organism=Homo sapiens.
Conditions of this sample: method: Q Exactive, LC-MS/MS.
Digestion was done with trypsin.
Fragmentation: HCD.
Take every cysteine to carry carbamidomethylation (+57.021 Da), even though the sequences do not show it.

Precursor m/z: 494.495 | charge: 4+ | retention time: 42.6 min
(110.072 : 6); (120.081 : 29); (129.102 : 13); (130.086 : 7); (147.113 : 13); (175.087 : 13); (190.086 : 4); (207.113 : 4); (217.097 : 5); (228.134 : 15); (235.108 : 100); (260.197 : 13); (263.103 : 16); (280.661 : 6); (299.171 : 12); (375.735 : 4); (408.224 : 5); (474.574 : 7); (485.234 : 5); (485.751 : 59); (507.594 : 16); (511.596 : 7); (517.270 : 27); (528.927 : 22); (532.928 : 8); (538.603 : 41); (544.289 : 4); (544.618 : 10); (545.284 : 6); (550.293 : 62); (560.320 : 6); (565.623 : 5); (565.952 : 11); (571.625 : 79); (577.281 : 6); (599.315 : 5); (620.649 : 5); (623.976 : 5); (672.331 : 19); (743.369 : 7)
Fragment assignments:
mz,ion
147.113,y1
560.320,y4
280.661,y4^2+
743.369,y11^2+
538.603,y12^3+
571.625,y13^3+
620.649,y14^3+
263.103,b2
129.102,y1-H2O
130.086,y1-NH3
672.331,b6-CH4SO
235.108,a2
228.134,internal VQ
110.072,immonium H
120.081,immonium F
Proposed sequence: DFVQVM(+15.99)RHRDDERQK
How sure: good
Lower-ranked matches: none
Elemental formula: C81H131N29O27S | Calculated mass: 1973.9490 Da | Intensity explained: 53% | Cleavages seen: 6 of 14 | Precursor neutral mass: 1973.951 Da | Order not fixed by the main ion series: V5-D11, E12-Q14